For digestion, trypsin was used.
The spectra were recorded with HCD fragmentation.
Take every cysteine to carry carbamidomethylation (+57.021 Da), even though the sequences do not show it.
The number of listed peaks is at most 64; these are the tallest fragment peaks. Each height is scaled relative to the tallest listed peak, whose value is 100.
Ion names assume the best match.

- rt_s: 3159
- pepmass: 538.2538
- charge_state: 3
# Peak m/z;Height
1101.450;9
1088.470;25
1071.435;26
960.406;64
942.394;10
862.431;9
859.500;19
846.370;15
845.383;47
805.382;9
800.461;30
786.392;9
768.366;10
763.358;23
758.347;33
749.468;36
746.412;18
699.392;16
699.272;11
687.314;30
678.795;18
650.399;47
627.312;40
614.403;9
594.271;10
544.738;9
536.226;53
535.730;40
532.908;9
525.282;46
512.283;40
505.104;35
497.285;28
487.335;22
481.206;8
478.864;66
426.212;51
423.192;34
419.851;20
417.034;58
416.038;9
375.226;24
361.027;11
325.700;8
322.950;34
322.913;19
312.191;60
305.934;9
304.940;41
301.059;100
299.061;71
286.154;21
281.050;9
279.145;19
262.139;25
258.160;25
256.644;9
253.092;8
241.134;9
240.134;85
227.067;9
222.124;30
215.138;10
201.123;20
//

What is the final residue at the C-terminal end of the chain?
Lysine (K).

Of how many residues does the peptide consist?
Number of residues: 13.

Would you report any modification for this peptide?
Yes, cyclisation to pyroglutamate on the N-terminus.

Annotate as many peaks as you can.
  262.139 y2 +DK
  375.226 y3 +L
  512.283 y4 +H
  256.644 y4²⁺
  627.312 y5 +D
  758.347 y6 +M
  845.383 y7 +S
  423.192 y7²⁺
  960.406 y8 +D
  1088.470 y9 +Q
  544.738 y9²⁺
  594.271 y10²⁺ +V
  687.314 y11²⁺ +W
  240.134 b2 +(-17.03)-QK
  426.212 b3 +W
  525.282 b4 +V
  768.366 b6 +QD
  942.394 y8-H2O
  1071.435 y9-NH3
  535.730 y9-H2O²⁺
  536.226 y9-NH3²⁺
  678.795 y11-NH3²⁺
  222.124 b2-H2O
  497.285 a4
  253.092 int. DH
  258.160 int. WV-CO
  286.154 int. WV
  481.206 int. DHLD

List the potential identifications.
1. (-17.03)-QKWVQDSMDHLDK, almost certain

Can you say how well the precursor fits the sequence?
The theoretical m/z is 538.2523, which gives an error of +2.7 ppm.

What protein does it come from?
C-C motif chemokine 2 (CCL2, P13500), residues 80 to 92.